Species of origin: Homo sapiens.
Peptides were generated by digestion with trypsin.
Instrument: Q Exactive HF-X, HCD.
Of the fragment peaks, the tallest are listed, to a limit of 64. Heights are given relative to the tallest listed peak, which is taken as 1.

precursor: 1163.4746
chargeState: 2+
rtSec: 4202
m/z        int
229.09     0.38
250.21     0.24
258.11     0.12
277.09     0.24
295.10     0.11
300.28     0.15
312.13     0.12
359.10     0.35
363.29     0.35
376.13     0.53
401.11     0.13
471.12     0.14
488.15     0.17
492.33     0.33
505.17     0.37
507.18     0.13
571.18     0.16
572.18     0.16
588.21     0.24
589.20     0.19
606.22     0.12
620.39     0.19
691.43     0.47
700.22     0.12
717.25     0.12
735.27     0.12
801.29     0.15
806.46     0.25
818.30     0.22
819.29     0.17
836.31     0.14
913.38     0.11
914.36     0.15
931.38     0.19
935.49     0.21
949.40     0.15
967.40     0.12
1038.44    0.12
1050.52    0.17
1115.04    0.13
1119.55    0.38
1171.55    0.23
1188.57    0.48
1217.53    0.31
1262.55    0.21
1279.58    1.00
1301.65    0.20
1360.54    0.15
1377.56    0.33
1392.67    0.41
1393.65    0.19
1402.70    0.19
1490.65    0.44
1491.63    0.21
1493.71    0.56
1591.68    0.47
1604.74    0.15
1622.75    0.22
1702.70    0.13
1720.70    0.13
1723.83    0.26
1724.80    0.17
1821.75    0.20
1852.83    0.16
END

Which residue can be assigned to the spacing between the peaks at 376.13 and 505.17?
Delta = 129.04; match: glutamate (E) (residue mass 129.04).

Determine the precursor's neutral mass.
That works out to 2324.935 Da: (m/z − 1.00728) × 2.

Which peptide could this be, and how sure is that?
NNM(+15.99)ETETLC(+57.02)S(+79.97)DEDAQELVK(+4.03)
Estimated confidence: firm
Other contenders: none close

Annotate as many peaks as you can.
y_11-H3PO4 1279.58; y_13-H3PO4 1493.71; b_3 376.13; y_13 1591.68; y_6 691.43; y_12 1490.65; y_12-H3PO4 1392.67; b_2 229.09; y_10-H3PO4 1119.55; b_4 505.17; y_3 363.29; b_3-NH3 359.10; y_11 1377.56; y_4 492.33; y_10 1217.53; y_15-H3PO4 1723.83; y_7 806.46; y_2 250.21; internal M(+15.99)E 277.09; b_5-H2O 588.21; b_7-H2O 818.30; y_14-H3PO4 1622.75; y_8 935.49; y_15 1821.75; y_5 620.39; b_8-H2O 931.38; b_5-NH3 589.20; y_9 1050.52; b_7-NH3 819.29; b_4-NH3 488.15; y_16-H3PO4 1852.83; b_8 949.40; y_11-NH3 1360.54; b_7 836.31; y_14-H2O 1702.70; y_14 1720.70; internal M(+15.99)ETE 507.18; internal QE 258.11; b_5 606.22; b_6 735.27; y_16-NH3++ 967.40; b_3-CH4SO 312.13; b_6-H2O 717.25

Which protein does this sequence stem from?
Rap guanine nucleotide exchange factor 6 (RAPGEF6, Q8TEU7), residues 832 to 850.